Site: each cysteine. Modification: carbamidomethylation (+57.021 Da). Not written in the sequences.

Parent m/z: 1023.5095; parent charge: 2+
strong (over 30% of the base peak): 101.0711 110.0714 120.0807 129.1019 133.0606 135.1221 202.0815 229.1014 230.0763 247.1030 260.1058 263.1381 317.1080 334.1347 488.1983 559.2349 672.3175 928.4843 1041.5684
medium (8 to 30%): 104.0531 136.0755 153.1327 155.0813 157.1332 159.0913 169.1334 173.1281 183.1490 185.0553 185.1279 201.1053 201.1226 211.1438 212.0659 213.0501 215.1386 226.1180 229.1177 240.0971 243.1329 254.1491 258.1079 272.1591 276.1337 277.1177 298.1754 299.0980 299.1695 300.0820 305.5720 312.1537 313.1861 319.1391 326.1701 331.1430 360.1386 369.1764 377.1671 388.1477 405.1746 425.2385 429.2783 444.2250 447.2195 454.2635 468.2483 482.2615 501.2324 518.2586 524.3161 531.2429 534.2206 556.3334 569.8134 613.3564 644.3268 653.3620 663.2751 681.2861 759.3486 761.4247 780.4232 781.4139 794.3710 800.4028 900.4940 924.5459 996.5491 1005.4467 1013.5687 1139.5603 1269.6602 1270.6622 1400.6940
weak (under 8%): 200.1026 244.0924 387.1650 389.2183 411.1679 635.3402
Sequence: IEFEQFLPMMQAISNNK(+6.02)
ID confidence: 40%
Could also be: none
Neutral mass: 2045.004 Da
Marked peaks:
Imm-Q: 101.0711
Imm-M: 104.0531
Imm-F: 120.0807
y1-H2O: 135.1221
y1: 153.1327
a2: 215.1386
b2: 243.1329
y4: 468.2483
b4-H2O: 501.2324
y6-NH3: 635.3402
y7: 780.4232
b6: 794.3710
y10: 1139.5603

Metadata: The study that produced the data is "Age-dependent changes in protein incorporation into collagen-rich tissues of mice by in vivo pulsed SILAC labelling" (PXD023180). Material from Mus musculus was analysed. Conditions of this sample: treatment: pulsed SILAC heavy lysine diet. Protease: trypsin. Fragmentation method: HCD.